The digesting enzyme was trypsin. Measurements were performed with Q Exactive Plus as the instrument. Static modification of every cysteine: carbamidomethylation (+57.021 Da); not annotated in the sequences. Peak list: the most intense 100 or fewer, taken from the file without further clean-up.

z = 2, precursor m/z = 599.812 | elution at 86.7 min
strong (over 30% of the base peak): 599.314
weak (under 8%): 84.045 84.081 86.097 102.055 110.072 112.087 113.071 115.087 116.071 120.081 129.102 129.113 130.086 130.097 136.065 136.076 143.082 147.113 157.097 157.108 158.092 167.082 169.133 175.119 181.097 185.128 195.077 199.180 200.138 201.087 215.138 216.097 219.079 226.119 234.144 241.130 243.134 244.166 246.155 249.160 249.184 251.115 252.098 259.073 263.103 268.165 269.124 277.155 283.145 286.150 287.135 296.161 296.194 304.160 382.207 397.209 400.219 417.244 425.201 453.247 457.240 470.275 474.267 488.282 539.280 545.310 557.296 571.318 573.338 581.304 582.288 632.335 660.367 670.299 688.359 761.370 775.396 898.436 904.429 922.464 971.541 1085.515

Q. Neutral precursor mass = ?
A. 1197.609 Da, which is the difference m/z − 1.00728 multiplied by 2.

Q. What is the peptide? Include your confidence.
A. {"LYFDSVPTTR": "highly likely"}

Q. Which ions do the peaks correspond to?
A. imm L/I at 86.097; imm R-NH3 at 112.087; imm F at 120.081; imm R at 129.113; imm Y at 136.076; y(1)-H2O at 157.108; y(1)-NH3 at 158.092; y(1) at 175.119; a(2) at 249.160; internal FD at 263.103; b(2) at 277.155; y(4)-NH3 at 457.240; y(4) at 474.267; y(5) at 573.338; y(6) at 660.367; y(7) at 775.396; y(8) at 922.464

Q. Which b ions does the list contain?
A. b2.

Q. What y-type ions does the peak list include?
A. y1, y4, y5, y6, y7 and y8.

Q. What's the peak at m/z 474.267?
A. m/z 474.267, ion y(4), the last 4 residues (PTTR), charge 1+.